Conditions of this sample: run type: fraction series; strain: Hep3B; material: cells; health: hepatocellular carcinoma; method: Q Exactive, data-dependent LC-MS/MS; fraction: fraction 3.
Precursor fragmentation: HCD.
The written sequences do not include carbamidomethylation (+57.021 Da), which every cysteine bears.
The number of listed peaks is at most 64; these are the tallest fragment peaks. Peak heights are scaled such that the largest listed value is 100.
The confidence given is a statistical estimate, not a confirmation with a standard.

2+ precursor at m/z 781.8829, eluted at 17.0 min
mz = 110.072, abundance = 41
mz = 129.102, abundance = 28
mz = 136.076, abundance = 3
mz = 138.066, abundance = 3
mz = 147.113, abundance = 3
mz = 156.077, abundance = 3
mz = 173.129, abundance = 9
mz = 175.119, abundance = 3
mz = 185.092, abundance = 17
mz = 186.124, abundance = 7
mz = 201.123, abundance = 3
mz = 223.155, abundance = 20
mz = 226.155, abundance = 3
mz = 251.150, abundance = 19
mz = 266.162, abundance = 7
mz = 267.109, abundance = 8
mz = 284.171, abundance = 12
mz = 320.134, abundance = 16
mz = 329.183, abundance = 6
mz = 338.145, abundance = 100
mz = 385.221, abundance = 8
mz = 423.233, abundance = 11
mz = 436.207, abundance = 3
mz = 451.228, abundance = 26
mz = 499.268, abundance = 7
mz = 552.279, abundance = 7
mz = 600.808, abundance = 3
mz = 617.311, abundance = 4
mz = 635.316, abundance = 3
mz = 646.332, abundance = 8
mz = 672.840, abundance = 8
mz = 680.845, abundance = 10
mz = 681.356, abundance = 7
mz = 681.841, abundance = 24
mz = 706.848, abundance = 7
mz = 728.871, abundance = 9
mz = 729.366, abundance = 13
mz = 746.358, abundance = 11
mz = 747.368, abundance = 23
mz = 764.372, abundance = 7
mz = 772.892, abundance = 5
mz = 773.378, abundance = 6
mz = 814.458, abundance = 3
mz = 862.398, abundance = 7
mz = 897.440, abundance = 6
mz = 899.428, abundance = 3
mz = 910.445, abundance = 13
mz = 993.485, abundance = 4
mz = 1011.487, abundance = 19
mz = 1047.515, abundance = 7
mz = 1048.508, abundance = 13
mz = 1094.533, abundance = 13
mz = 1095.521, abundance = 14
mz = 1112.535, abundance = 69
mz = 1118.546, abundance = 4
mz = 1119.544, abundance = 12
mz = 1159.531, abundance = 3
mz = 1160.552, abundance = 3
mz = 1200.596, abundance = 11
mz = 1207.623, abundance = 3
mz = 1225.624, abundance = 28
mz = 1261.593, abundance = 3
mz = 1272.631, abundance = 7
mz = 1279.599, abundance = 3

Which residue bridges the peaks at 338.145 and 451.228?
Observed 113.083, residue mass 113.084, matched to leucine or isoleucine (L/I).

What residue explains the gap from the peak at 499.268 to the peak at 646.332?
Delta = 147.064; match: phenylalanine (F) (residue mass 147.068).

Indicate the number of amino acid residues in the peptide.
13 residues.

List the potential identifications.
#1 AEHITTYTFNTHK | secure, 99%

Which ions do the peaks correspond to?
y1 147.11
y2 284.17
y3 385.22
y4 499.27
y5 646.33
y6 747.37
y7 910.45
y8 1011.49
y9 1112.54
y10 1225.62
y11++ 681.84
y12++ 746.36
b3 338.15
b4 451.23
b5 552.28
b11 1279.60
y1-H2O 129.10
y2-H2O 266.16
y6-H2O 729.37
y8-H2O 993.49
y9-H2O 1094.53
y9-NH3 1095.52
y10-H2O 1207.62
y11-H2O++ 672.84
b3-H2O 320.13
b6-H2O 635.32
b8-H2O 899.43
b10-H2O 1160.55
b11-H2O 1261.59
a4 423.23
prec-H2O++ 772.89
prec-NH3++ 773.38
internal HI-CO 223.16
internal HI 251.15
internal EH 267.11
imm H 110.07
imm Y 136.08

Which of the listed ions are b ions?
b3, b4, b5 and b11.

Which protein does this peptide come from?
Centromere protein V (CENPV, Q7Z7K6), residues 198 to 210.